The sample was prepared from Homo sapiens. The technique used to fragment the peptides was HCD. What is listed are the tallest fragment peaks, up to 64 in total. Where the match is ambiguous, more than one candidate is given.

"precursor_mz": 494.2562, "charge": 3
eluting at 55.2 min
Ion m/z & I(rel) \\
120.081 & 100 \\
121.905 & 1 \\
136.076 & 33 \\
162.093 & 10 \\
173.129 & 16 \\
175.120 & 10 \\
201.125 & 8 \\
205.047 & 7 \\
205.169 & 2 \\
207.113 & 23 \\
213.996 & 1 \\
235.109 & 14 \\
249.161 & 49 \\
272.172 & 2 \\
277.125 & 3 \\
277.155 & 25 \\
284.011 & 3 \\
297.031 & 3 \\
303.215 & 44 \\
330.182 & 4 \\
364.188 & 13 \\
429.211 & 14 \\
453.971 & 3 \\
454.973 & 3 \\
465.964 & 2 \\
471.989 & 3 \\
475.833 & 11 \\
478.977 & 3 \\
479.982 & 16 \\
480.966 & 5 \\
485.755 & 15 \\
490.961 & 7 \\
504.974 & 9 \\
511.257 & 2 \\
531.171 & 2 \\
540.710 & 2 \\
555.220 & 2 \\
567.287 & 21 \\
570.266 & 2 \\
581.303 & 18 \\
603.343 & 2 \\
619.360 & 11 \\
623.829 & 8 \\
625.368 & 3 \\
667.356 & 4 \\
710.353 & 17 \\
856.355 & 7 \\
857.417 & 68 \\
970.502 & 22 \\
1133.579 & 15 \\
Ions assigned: 175.120: y1 +R; 303.215: y2 +K; 581.303: y4 +YD; 710.353: y5 +E; 857.417: y6 +F; 429.211: y6 2+; 970.502: y7 +I; 485.755: y7 2+; 1133.579: y8 +Y; 567.287: y8 2+; 623.829: y9 2+ +I; 235.109: b2 +FS; 511.257: b4 +IY; 330.182: b3-H2O; 207.113: a2; 173.129: SI-CO internal; 201.125: SI internal; 249.161: IY-CO internal; 277.155: IY internal; 364.188: SIY internal; 120.081: imm. F; 136.076: imm. Y
Suggested sequence: FSIYIFEYDKR - 99%
PTMs: none; Molecular formula: C72H101N15O19; Calculated mass: 1479.7398 Da; Precursor mass error: +4.7 ppm; Taxon: Homo sapiens; Observed mass: 1479.747 Da